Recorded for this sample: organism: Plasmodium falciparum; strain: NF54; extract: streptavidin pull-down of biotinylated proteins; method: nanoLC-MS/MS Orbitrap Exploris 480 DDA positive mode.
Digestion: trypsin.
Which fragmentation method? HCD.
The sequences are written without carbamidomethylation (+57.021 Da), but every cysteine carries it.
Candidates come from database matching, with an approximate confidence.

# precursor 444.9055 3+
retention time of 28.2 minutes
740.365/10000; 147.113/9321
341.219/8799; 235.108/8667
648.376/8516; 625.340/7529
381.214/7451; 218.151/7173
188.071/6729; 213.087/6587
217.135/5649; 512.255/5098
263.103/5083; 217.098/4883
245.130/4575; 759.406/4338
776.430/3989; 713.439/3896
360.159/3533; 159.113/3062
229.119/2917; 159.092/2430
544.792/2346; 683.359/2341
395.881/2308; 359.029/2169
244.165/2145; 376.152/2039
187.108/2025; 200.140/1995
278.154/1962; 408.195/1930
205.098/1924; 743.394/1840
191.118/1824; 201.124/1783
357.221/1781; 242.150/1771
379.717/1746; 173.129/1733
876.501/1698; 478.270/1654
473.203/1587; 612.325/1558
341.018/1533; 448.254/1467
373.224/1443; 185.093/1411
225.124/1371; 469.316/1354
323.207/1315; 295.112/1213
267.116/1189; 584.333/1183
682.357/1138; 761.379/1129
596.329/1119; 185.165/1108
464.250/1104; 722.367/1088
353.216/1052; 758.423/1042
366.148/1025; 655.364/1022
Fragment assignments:
y1+	147.11
a2+	217.14
y2+	244.17
b2+	245.13
y3-H2O+	323.21
y3+	341.22
y6++	357.22
internal PFK	373.22
internal PDY	376.15
y10+++	395.88
internal YPF	408.20
y4+	469.32
internal PPDY	473.20
y9++	544.79
y6+	713.44
y7+	876.50
First choice: FPPDYPFKPPK (prob. 0.99)
Modified residues: none | Precursor error: +2.4 ppm | Intensity explained: 27% | Bond coverage: 8 of 10